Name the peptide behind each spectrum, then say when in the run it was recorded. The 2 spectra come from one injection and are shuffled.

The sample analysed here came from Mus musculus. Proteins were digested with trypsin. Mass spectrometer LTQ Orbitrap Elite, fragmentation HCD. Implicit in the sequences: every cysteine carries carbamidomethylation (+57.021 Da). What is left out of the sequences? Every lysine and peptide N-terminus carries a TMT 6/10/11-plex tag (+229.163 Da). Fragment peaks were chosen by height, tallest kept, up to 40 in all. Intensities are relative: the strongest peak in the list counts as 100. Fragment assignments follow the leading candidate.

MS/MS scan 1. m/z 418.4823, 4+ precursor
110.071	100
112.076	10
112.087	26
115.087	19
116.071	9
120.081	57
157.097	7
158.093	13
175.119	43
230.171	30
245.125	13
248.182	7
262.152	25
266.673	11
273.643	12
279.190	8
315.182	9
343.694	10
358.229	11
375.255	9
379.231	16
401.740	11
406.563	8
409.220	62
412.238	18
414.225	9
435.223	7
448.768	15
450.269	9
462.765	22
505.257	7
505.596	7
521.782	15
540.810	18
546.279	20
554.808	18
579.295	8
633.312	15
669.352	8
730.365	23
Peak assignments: [(175.119, "y1 +R"), (262.152, "y2 +S"), (409.220, "y3 +F"), (546.279, "y4 +H"), (273.643, "y4++"), (633.312, "y5 +S"), (730.365, "y6 +P"), (521.782, "y9++ +GVR"), (579.295, "y10++ +N(deam)"), (358.229, "b1 +Q"), (315.182, "b3++ +RN(deam)"), (343.694, "b4++ +G"), (158.093, "y1-NH3"), (245.125, "y2-NH3"), (435.223, "y7-NH3++"), (669.352, "b4-NH3"), (462.765, "b6-NH3++"), (554.808, "b8-NH3++"), (414.225, "p-NH3++++"), (157.097, "int(GV)"), (110.071, "imm H"), (112.087, "imm R-NH3"), (120.081, "imm F"), (230.171, "cleaved tag")]
Shortlist:
1. QRN(deam)GVRPSHFSR (0.98)
Retention time: 105.3 min

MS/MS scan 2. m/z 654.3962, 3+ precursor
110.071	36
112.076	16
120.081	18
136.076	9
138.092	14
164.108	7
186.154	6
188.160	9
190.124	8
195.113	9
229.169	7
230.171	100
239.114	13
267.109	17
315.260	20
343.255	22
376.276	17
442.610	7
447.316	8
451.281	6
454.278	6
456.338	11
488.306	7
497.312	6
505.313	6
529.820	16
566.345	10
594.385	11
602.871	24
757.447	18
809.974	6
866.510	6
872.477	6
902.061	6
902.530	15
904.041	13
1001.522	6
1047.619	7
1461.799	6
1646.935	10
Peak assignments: [(376.276, "y1 +K"), (447.316, "y2 +A"), (594.385, "y3 +F"), (757.447, "y4 +Y"), (872.477, "y5 +D"), (1001.522, "y6 +E"), (809.974, "y9++ +LFK"), (343.255, "b1 +I"), (456.338, "b2 +L"), (602.871, "b6++"), (315.260, "a1"), (120.081, "imm F"), (136.076, "imm Y"), (230.171, "cleaved tag")]
Shortlist:
1. ILFKEDYFAK (0.99)
Retention time: 173.5 min